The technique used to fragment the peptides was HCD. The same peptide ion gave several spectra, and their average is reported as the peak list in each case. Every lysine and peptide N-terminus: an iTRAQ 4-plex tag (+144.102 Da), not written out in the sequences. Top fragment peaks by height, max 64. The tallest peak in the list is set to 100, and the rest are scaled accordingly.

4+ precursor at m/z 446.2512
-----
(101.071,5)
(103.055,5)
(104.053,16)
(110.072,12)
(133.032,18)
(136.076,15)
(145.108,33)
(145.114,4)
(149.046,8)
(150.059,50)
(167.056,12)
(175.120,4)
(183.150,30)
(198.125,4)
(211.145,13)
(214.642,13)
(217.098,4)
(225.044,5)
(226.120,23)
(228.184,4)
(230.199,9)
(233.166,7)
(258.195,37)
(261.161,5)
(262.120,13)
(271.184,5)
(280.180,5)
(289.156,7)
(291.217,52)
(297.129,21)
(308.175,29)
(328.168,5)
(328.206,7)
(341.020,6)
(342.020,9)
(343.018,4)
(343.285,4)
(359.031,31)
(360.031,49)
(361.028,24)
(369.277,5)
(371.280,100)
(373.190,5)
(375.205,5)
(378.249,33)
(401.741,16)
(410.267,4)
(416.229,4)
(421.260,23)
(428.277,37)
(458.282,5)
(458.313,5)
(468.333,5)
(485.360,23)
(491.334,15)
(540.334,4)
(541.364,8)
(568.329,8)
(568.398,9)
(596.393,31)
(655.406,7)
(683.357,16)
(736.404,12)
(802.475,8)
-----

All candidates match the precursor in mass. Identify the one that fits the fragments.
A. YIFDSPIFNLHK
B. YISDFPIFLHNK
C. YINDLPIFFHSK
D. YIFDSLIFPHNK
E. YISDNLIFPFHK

Answer: A
Tally of matched b and y ions: 14 for A, 8 for B, 4 for C, 5 for D and 5 for E.

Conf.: 0.99
Marked peaks:
110.072 immonium H
136.076 immonium Y
145.108 cleaved tag
214.642 y2^2
271.184 y3^2
280.180 a1
291.217 y1
308.175 b1
328.206 y4^2
375.205 int(IFN)
401.741 y5^2
410.267 y2-H2O
421.260 b2
428.277 y2
458.282 y6^2
540.334 a3
541.364 y3
568.329 b3
655.406 y4
683.357 b4
802.475 y5